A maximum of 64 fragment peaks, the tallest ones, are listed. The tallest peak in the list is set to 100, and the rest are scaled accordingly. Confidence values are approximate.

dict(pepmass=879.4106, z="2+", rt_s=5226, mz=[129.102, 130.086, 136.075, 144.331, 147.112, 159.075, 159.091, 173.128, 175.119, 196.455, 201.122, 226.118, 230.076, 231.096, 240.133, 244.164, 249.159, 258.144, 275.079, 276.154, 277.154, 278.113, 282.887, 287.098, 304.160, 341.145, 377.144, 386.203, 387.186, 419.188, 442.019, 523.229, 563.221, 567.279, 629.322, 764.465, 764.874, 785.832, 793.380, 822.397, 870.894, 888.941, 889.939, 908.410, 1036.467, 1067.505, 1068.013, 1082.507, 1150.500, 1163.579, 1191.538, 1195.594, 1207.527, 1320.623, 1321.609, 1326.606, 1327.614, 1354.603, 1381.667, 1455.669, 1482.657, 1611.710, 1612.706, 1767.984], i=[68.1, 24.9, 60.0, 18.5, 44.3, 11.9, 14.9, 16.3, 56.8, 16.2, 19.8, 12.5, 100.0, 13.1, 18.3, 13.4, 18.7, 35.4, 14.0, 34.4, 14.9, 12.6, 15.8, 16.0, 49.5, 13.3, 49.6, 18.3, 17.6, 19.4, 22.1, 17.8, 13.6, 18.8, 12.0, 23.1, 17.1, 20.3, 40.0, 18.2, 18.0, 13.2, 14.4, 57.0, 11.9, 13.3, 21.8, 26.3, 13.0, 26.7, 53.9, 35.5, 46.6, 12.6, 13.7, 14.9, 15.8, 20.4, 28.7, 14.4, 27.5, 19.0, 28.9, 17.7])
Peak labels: 147.112 [y1 +K] | 276.154 [y2 +E] | 567.279 [y4 +YQ] | 1082.507 [y8] | 1195.594 [y9 +L] | 1381.667 [y10 +W] | 764.874 [y11²⁺ +F] | 230.076 [b2 +DN] | 377.144 [b3 +F] | 563.221 [b4 +W] | 1191.538 [b9] | 1354.603 [b10 +Y] | 1482.657 [b11 +Q] | 1611.710 [b12 +E] | 129.102 [y1-H2O] | 130.086 [y1-NH3] | 258.144 [y2-H2O] | 386.203 [y3-H2O] | 387.186 [y3-NH3] | 1326.606 [a10] | 870.894 [parent-NH3²⁺] | 136.075 [Y immonium] | 159.091 [W immonium] | 1327.614 [a10+i] | 1612.706 [b12+i]
Call: DNFWLTREEYQEK
Conf.: firm, 99%
Modified residues: none
Formula: C79H112N20O26
Calculated monoisotopic mass: 1756.8057 Da
Precursor error: +0.6 ppm
Backbone bonds with an ion: 8 of 12
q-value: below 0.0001
Protein: Actin-related protein 2 (ACTR2, A0A671X791)
Residues: 382-394
Species: Sparus aurata
Observed mass: 1756.807 Da
Order not shown by the fragments: D1-N2, T6-E9

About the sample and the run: Sample source (organism): Sparus aurata. Experimental condition: material: skin mucus; treatment: hypoxia. Proteolysis was carried out with trypsin. Measured on Q Exactive.